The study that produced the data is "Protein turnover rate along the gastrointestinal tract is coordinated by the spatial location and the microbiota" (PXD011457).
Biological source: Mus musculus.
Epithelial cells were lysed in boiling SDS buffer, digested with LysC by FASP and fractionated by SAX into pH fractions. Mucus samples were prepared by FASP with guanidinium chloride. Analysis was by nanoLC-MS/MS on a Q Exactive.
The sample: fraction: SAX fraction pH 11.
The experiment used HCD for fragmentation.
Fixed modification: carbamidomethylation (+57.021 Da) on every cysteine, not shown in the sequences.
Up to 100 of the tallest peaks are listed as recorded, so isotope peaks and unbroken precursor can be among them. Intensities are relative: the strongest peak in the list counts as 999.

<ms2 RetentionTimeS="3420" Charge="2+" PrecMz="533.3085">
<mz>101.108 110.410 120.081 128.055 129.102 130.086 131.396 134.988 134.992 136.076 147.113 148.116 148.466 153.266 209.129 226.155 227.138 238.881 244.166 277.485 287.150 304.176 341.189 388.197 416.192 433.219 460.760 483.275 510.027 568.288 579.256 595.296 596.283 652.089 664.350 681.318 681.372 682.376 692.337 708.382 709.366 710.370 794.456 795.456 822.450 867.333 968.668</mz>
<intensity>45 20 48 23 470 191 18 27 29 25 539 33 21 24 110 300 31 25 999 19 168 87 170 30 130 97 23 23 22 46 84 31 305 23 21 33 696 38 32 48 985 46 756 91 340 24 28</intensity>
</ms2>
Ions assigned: imm(K) = 101.108 | imm(F) = 120.081 | y1-H2O = 129.102 | y1-NH3 = 130.086 | imm(Y) = 136.076 | y1 = 147.113 | y1 M+1 = 148.116 | y2-H2O = 226.155 | y2-NH3 = 227.138 | y2 = 244.166 | b2-NH3 = 287.150 | b2 = 304.176 | b3-NH3 = 416.192 | b3 = 433.219 | a4 = 568.288 | b4-NH3 = 579.256 | b4 = 596.283 | a5 = 681.372 | a5 M+1 = 682.376 | b5-NH3 = 692.337 | b5 = 709.366 | b5 M+1 = 710.370 | a6 = 794.456 | a6 M+1 = 795.456 | b6 = 822.450
Top candidate: FREYLIPK
Confidence: 0.99
Could also be: none found
Modifications: none
Formula: C52H80N12O12
Calculated monoisotopic mass: 1064.6019 Da
Bond coverage: 6 of 7
Stretches of unproven order: F1-R2